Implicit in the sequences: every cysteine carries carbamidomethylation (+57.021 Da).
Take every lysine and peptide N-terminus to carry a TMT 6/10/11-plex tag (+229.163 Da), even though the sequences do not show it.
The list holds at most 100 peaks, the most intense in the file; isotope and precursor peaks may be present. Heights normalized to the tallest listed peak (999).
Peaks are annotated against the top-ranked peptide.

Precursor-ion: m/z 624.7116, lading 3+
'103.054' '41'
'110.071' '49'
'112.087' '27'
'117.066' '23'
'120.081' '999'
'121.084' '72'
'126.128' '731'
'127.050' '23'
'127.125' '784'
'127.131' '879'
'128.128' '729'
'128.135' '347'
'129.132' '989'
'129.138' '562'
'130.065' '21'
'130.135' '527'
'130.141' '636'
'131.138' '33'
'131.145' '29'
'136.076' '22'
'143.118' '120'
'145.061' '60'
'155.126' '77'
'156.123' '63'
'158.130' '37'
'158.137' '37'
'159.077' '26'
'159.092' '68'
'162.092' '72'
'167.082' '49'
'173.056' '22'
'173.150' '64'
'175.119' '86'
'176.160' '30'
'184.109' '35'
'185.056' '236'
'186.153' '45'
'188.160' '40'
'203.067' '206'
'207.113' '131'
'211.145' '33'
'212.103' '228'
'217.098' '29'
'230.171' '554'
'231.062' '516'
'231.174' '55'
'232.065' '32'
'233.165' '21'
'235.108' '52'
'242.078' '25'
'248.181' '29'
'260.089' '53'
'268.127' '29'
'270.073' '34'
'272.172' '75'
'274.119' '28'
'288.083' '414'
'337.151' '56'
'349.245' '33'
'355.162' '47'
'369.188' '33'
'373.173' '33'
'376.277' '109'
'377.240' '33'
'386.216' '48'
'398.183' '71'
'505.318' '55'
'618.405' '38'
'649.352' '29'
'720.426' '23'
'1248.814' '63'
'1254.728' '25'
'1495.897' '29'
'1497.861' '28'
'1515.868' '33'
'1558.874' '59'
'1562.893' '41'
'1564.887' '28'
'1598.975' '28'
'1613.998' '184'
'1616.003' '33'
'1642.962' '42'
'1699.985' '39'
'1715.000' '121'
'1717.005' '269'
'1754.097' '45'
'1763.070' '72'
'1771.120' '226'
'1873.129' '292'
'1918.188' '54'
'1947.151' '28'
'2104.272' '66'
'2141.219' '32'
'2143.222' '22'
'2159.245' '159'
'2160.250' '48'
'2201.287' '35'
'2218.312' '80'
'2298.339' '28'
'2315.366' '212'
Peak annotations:
- y1, 376.277
- y2, 505.318
- y3, 618.405
- y9, 1495.897
- b1, 377.240
- b4, 649.352
- b7, 1254.728
- a1, 349.245
- imm. F, 120.081
- cleaved tag, 230.171
- reporter ion, 126.128
- reporter ion, 127.125
- reporter ion, 127.131
- reporter ion, 128.128
- reporter ion, 128.135
- reporter ion, 129.132
- reporter ion, 129.138
- reporter ion, 130.135
- reporter ion, 130.141
- reporter ion, 131.138
- reporter ion, 131.145
- imm. F iso1, 121.084
- cleaved tag iso1, 231.174
Peptide candidates:
1) FGTNFTKLEK [confident]
PTMs: only the fixed ones | Molecular formula: C79[13C]12H145N16[15N]3O22 | Mass error: +0.2 ppm | Explained intensity: 58% | Cleavages seen: 5 of 9 | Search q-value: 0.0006

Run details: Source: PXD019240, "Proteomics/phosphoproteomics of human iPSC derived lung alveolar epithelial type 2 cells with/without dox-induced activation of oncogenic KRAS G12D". The sample was obtained from Homo sapiens. Experimental condition: strain: iPSC line with NKX2-1 GFP and SFTPC tdTomato reporters; material: iPSC-derived alveolar epithelial type 2 cells; genotype: doxycycline-inducible KRAS G12D in AAVS1; extract: whole proteome; tmt mix: doxycycline vs vehicle. Enzymatic digestion was performed using trypsin. Run on Q Exactive HF-X. Fragments with a clear isotope pattern were recalculated as singly charged ions.